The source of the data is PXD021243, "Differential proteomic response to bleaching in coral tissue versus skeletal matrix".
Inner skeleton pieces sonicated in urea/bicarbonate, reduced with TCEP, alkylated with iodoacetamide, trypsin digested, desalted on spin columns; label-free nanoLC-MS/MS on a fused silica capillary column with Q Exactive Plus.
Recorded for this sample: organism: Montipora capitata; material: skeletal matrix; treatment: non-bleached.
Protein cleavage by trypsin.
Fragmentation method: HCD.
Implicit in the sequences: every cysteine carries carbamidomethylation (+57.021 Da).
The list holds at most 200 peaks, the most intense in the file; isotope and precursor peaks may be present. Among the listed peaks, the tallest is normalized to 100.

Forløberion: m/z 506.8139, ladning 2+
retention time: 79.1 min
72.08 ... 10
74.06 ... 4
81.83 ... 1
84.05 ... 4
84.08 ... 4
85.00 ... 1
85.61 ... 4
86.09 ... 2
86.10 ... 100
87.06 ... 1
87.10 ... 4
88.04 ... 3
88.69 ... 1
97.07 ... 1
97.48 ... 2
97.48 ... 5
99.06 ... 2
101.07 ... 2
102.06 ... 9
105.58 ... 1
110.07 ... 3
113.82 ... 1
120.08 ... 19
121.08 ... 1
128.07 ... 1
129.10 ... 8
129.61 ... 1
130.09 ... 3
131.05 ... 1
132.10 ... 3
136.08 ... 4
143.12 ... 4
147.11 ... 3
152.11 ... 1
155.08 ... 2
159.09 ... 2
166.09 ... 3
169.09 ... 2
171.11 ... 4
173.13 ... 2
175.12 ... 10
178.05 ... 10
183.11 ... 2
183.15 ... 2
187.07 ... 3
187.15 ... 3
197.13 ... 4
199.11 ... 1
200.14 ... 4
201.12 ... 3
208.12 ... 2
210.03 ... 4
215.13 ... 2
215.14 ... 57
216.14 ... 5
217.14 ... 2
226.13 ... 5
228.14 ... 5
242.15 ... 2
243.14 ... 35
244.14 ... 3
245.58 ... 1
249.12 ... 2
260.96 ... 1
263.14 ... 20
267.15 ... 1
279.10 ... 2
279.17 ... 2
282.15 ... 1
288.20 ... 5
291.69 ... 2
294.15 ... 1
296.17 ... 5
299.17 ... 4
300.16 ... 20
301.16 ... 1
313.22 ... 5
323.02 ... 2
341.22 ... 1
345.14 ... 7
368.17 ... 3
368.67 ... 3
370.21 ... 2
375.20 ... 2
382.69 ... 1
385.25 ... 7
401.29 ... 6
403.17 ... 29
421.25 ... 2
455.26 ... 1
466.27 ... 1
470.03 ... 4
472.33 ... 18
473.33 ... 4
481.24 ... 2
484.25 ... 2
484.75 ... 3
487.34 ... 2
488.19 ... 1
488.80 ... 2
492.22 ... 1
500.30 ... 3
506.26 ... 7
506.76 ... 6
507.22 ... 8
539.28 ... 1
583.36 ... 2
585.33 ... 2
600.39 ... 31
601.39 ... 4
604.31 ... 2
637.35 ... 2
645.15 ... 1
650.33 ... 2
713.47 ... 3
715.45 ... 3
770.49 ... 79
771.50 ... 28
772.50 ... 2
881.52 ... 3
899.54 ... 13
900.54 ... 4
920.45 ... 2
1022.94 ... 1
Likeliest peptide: LEGLQALLR
Match confidence: toss-up, 50%
Next best: IEGLQALLR - toss-up, 50%
The I/L forms fit the peaks equally well.
Measured neutral mass: 1011.613 Da
Assigned peaks, assuming the first: 175.12 -> y1, 288.20 -> y2, 401.29 -> y3, 472.33 -> y4, 600.39 -> y5, 713.47 -> y6, 770.49 -> y7, 899.54 -> y8, 243.14 -> b2, 300.16 -> b3, 583.36 -> y5-NH3, 881.52 -> y8-H2O, 282.15 -> b3-H2O, 215.14 -> a2, 143.12 -> int GL-CO, 171.11 -> int GL, 187.07 -> int EG, 242.15 -> int LQ, 299.17 -> int GLQ, 370.21 -> int GLQA, 84.05 -> imm. E-H2O, 86.10 -> imm. L/I, 101.07 -> imm. Q, 102.06 -> imm. E, 87.10 -> imm. L/I isotope, 216.14 -> a2 isotope, 244.14 -> b2 isotope, 301.16 -> b3 isotope, 473.33 -> y4 isotope, 601.39 -> y5 isotope, 771.50 -> y7 isotope, 772.50 -> y7 2nd isotope, 900.54 -> y8 isotope